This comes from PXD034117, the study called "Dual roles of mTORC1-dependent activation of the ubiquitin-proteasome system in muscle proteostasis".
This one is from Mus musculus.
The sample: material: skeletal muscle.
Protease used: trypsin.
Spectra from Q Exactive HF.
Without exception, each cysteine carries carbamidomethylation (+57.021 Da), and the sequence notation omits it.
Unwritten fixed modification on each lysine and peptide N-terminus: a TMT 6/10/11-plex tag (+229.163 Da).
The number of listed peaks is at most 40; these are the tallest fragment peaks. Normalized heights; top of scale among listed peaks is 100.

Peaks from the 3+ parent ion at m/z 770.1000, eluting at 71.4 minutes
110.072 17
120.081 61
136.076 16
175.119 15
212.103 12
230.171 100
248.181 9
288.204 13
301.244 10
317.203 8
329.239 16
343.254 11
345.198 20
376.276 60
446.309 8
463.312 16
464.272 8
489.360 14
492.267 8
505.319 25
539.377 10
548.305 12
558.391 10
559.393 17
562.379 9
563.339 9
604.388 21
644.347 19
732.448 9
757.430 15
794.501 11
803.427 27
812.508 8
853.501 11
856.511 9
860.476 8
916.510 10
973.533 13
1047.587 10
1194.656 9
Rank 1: NFGPTGIGFGGLTQQVEK
Estimated confidence: fairly confident
Mods: only the fixed ones
Calculated mass: 2307.2629 Da
Precursor mass error: +6.6 ppm
Matched intensity: 48%
Species: Mus musculus
Residues whose order the peaks leave open: N1-G3, P4-G6, F9-Q14
Fragment ions: 120.081 is immonium F, 230.171 is whole tag, 376.276 is y1, 505.319 is y2, 548.305 is b3, 604.388 is y3, 732.448 is y4, 803.427 is b6, 916.510 is b7, 973.533 is b8